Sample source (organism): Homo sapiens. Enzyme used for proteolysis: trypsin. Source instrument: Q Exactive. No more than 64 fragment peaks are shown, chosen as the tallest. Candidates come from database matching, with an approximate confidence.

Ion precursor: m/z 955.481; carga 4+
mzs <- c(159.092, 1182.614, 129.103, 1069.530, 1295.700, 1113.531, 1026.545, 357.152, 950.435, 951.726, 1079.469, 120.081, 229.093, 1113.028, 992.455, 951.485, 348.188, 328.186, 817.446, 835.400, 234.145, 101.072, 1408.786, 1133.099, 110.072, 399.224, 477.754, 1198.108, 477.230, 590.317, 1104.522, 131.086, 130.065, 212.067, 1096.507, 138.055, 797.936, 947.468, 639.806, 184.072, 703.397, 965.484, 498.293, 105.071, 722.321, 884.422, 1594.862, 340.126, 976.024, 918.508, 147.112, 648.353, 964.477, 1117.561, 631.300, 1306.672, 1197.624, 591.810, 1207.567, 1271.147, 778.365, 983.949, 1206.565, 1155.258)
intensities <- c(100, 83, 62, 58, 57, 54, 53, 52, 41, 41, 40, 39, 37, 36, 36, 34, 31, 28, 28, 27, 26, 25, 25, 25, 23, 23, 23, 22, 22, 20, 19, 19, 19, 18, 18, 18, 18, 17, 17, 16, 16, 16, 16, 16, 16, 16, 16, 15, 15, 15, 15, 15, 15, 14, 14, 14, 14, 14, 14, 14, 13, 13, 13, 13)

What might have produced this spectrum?
* NNQIDHIDEKAFENVTDLQWLILDHNLLENSK (very strong, 99%)

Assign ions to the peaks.
101.072 = imm(Q), 110.072 = imm(H), 120.081 = imm(F), 129.103 = y1-H2O, 147.112 = y1, 159.092 = imm(W), 212.067 = b2-NH3, 229.093 = b2, 234.145 = y2, 340.126 = b3-NH3, 348.188 = y3, 357.152 = b3, 477.230 = y4, 477.754 = y8++, 590.317 = y5, 591.810 = y10++, 631.300 = b11-NH3++, 639.806 = b11++, 648.353 = y11++, 703.397 = y6, 722.321 = b6, 797.936 = y13++, 817.446 = y7, 835.400 = b7, 884.422 = b15++, 918.508 = y15++, 950.435 = b8, 976.024 = y16++, 983.949 = b17-NH3++, 992.455 = b17++, 1026.545 = y17++, 1069.530 = y9, 1079.469 = b9, 1104.522 = b19-NH3++, 1113.028 = b19++, 1113.531 = b19++ 13C, 1133.099 = y19++, 1182.614 = y10, 1197.624 = y20++, 1207.567 = b10, 1271.147 = y21++, 1295.700 = y11, 1306.672 = y22++, 1408.786 = y12, 1594.862 = y13